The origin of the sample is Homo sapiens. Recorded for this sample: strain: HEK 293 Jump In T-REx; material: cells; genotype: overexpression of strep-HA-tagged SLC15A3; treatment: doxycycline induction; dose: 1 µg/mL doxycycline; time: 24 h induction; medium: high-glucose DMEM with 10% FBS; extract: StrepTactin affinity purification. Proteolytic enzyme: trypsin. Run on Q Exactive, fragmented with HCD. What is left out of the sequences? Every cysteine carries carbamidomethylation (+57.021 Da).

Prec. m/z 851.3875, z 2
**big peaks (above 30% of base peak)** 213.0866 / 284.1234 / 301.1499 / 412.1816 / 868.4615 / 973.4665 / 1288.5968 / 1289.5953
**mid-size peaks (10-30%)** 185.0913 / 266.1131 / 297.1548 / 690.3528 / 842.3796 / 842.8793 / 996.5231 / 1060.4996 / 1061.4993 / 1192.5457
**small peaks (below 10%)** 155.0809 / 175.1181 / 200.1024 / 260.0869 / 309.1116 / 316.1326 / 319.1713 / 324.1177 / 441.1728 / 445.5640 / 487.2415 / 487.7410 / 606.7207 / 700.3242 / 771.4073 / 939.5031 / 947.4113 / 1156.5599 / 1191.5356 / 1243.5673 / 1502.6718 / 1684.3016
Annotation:
- y1, 175.1181
- y3, 319.1713
- y8, 771.4073
- y9, 868.4615
- y10, 939.5031
- y11, 996.5231
- y12, 1156.5599
- y13, 1243.5673
- y16, 1502.6718
- b2, 200.1024
- b5-H2O, 441.1728
- precursor-H2O 2+, 842.3796
- precursor-NH3 2+, 842.8793
- internal SGD, 260.0869
Match: QASGDSCGAPGPANISGR - firm, 99%
Formula: C66H108N24O27S
Precursor mass error: +4.0 ppm
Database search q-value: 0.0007
Neutral mass: 1700.760 Da